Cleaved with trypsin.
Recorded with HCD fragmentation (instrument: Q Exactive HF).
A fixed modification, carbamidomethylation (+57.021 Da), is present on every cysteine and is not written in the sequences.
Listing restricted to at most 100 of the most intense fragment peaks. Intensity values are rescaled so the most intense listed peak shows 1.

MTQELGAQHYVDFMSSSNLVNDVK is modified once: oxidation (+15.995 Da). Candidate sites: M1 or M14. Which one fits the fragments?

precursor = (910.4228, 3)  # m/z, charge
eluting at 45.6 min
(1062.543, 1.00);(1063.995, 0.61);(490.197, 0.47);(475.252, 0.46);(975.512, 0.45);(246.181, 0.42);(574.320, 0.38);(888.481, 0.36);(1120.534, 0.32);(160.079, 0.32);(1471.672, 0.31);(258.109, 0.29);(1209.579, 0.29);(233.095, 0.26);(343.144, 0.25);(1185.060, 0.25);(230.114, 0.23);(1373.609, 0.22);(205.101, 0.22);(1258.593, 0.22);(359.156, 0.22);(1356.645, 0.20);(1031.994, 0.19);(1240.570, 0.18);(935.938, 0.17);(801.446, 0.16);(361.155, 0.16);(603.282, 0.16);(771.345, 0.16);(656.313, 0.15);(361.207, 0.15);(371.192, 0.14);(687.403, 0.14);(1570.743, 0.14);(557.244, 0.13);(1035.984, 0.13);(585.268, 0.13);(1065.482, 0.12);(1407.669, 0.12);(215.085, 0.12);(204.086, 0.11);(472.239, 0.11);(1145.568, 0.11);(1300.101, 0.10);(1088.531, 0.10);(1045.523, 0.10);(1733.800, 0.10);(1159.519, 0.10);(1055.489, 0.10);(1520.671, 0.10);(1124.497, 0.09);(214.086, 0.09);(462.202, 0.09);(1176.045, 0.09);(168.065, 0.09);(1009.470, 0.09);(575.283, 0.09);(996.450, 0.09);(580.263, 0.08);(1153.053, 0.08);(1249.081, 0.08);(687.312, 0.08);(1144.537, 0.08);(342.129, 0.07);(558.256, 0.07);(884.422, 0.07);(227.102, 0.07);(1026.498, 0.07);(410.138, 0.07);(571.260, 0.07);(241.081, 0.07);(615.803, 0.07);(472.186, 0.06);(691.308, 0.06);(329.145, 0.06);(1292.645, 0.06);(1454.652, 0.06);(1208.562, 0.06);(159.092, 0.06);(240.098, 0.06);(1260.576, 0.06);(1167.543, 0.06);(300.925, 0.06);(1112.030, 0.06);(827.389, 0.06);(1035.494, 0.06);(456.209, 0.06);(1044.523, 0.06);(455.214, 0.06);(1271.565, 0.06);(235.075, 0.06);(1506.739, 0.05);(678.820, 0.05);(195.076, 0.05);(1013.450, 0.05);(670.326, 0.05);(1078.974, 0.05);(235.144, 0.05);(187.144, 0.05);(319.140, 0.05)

Ion(s) b(4) at 490.197, y(19)^2 at 1063.995 and y(20)^2 at 1120.534: match for M14, no match for M1. The site is M14: MTQELGAQHYVDFM[Oxidation]SSSNLVNDVK.

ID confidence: 0.99
Interpreted peaks: y(10) 1062.543, y(19)^2 1063.995, b(4) 490.197, y(4) 475.252, y(9) 975.512, y(2) 246.181, y(5) 574.320, y(8) 888.481, y(20)^2 1120.534, y(13) 1471.672, internal-QE 258.109, y(11) 1209.579, b(2) 233.095, b(3)-H2O 343.144, y(21)^2 1185.060, internal-TQ 230.114, b(12) 1373.609, a(2) 205.101, b(11) 1258.593, internal-TQE 359.156, y(12) 1356.645, y(19)-CH4SO^2 1031.994, b(11)-H2O 1240.570, y(16)^2 935.938, y(7) 801.446, b(3) 361.155, b(5) 603.282, y(3) 361.207, internal-QEL 371.192, y(6) 687.403, y(14) 1570.743, b(5)-H2O 585.268, y(13)-CH4SO 1407.669, b(2)-H2O 215.085, internal-TQEL 472.239, y(20)-CH4SO^2 1088.531, y(10)-NH3 1045.523, y(15) 1733.800, b(10) 1159.519, y(19)-NH3^2 1055.489, b(13) 1520.671, a(4) 462.202, a(5) 575.283, b(9) 996.450, b(10)^2 580.263, y(21)-CH4SO^2 1153.053, y(22)^2 1249.081, b(12)^2 687.312, internal-DFM[Oxidation] 410.138, b(10)-H2O^2 571.260, b(4)-H2O 472.186, internal-VND 329.145, y(12)-CH4SO 1292.645, y(13)-NH3 1454.652, internal-QE-H2O 240.098, y(20)-NH3^2 1112.030, y(18)^2 1035.494, y(10)-H2O 1044.523, internal-M[Oxidation]S 235.075, y(14)-CH4SO 1506.739, y(12)^2 678.820